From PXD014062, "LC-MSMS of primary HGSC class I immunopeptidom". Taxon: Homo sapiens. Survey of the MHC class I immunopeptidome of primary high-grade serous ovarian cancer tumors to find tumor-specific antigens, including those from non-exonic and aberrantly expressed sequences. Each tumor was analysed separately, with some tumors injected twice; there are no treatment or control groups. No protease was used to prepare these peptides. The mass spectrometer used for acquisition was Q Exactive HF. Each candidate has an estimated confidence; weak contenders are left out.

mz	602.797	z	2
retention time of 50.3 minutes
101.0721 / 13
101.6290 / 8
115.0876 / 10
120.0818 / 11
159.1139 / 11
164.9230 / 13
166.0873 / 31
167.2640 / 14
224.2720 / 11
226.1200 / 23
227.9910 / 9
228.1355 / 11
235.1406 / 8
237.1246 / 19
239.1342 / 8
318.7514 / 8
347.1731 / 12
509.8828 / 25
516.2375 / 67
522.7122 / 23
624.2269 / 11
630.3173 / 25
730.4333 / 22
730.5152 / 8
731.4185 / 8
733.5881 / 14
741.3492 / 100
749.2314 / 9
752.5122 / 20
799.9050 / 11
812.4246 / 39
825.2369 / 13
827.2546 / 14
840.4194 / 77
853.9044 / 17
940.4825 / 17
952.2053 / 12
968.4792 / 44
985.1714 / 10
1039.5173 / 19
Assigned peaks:
166.0873  y1 +F
237.1246  y2 +A
516.2375  b4
741.3492  b6 +PQ
840.4194  b7 +V
968.4792  b8 +Q
1039.5173  b9 +A
347.1731  y3-H2O
812.4246  a7
940.4825  a8
226.1200  int. QP
228.1355  int. QV
101.0721  Imm-Q
120.0818  Imm-F
Shortlist: {"RQCQPQVQAF": "confident"}
PTMs: none
Monoisotopic mass: 1203.5819 Da
Intensity explained: 59%
Bond coverage: 5 of 9
Species: Homo sapiens
Residues the ladder does not order: R1-Q4, P5-Q6